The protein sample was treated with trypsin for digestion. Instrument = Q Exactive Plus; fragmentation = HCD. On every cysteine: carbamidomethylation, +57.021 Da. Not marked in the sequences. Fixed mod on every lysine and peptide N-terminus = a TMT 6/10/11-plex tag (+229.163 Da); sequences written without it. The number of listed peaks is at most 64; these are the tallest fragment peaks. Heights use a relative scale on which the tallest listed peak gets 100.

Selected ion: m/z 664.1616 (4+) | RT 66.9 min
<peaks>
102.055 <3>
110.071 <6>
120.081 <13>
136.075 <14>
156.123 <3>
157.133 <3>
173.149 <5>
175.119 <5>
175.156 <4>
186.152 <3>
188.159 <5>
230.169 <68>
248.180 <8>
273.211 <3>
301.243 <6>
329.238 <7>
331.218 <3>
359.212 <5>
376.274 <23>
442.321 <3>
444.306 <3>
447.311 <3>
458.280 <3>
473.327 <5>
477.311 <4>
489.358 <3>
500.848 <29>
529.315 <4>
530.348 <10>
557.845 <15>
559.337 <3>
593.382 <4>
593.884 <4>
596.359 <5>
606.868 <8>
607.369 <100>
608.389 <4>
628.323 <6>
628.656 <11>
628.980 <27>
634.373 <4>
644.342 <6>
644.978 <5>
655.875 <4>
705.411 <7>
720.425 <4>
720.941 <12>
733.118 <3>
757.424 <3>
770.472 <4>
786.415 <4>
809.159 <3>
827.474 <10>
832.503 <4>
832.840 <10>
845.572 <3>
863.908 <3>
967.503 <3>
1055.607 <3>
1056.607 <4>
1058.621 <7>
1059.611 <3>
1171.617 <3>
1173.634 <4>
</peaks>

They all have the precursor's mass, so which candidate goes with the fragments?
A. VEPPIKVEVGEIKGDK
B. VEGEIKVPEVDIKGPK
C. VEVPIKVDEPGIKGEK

Answer: B
Ion types: b and y; matched: 3 for A, 14 for B and 4 for C.

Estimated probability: 99%
Ion assignments:
102.055,immonium E
230.169,tag ion
301.243,a1
329.238,b1
376.274,y1
444.306,y4++
458.280,b2
473.327,y2
500.848,y5++
530.348,y3
557.845,b6++
644.342,b4
720.425,b9++
720.941,y9++
757.424,b5
770.472,y10++
827.474,b11++